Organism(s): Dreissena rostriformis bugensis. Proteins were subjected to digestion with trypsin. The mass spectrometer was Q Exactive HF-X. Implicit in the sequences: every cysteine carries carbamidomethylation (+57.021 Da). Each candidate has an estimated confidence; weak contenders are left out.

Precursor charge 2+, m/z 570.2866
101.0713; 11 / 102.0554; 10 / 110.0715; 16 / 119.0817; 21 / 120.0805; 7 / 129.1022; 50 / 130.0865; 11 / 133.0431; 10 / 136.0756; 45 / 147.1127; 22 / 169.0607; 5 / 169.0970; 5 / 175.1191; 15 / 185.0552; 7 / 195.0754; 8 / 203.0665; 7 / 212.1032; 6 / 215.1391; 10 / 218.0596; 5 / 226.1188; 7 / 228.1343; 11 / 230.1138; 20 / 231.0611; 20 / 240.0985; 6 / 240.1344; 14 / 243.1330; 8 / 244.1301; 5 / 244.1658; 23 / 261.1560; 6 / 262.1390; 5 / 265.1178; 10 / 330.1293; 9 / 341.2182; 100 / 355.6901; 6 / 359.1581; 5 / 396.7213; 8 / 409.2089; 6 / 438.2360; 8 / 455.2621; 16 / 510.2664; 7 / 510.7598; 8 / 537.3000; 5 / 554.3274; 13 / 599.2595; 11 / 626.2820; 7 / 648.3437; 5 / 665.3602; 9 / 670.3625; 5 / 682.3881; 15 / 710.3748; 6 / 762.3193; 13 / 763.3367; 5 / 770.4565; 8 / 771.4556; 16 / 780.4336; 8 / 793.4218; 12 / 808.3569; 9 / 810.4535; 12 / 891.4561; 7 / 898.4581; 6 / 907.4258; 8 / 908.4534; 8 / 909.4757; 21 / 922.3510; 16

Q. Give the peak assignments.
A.
ion	m/z
Imm-Q	101.0713
y1-H2O	129.1022
y1-NH3	130.0865
y1	147.1127
a2	203.0665
b2	231.0611
y2	244.1658
b3	330.1293
y3	341.2182
y4-NH3	438.2360
y4	455.2621
y5-NH3	537.3000
y5	554.3274
y6-NH3	665.3602
y6	682.3881
y7-NH3	793.4218
y7	810.4535

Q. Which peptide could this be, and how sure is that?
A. DDVQQVNPPK (99%)

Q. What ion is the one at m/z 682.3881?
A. m/z 682.3881 is identified as y6, representing the last 6 residues (QVNPPK), charge 1+.